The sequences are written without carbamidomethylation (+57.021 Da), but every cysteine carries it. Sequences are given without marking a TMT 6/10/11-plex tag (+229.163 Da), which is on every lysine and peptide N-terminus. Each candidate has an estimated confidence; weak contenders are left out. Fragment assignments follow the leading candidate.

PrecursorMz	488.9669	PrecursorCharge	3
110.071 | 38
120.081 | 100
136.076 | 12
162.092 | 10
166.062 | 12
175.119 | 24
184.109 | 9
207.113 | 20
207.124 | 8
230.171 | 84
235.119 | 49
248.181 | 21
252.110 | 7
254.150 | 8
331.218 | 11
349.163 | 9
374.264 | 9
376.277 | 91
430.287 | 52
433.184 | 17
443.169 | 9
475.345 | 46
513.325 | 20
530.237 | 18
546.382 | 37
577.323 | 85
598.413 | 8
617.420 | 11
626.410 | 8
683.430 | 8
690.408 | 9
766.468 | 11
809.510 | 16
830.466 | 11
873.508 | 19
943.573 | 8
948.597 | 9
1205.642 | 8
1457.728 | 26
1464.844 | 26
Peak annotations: 376.277 y1; 475.345 y2; 546.382 y3; 617.420 y4; 331.218 b1; 430.287 b2; 577.323 b3; 690.408 b4; 513.325 b3-64; 626.410 b4-64; 683.430 b5-64; 830.466 b6-18; 230.171 tag ion
Best match: TVM[Oxidation]LGTAAVK
Confidence: 99%
Alternative assignments: none found
Formula: C59[13C]8H119N13[15N]2O18S
Monoisotopic mass: 1463.8787 Da
Precursor mass error: +0.1 ppm
Share of listed intensity explained: 48%
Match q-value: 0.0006
Source protein: Ras-related protein Rab-25 (RAB25, P57735)

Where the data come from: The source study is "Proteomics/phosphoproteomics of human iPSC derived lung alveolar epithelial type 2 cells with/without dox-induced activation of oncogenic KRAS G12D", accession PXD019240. The biological source of the sample is Homo sapiens. Experimental condition: strain: iPSC line with NKX2-1 GFP and SFTPC tdTomato reporters; material: iPSC-derived alveolar epithelial type 2 cells; genotype: doxycycline-inducible KRAS G12D in AAVS1; extract: whole proteome; tmt mix: doxycycline vs vehicle. The digestion used trypsin. Instrument of acquisition: Q Exactive HF-X. Multiply charged fragments may be listed at their singly charged m/z, since the data were charge-deconvoluted.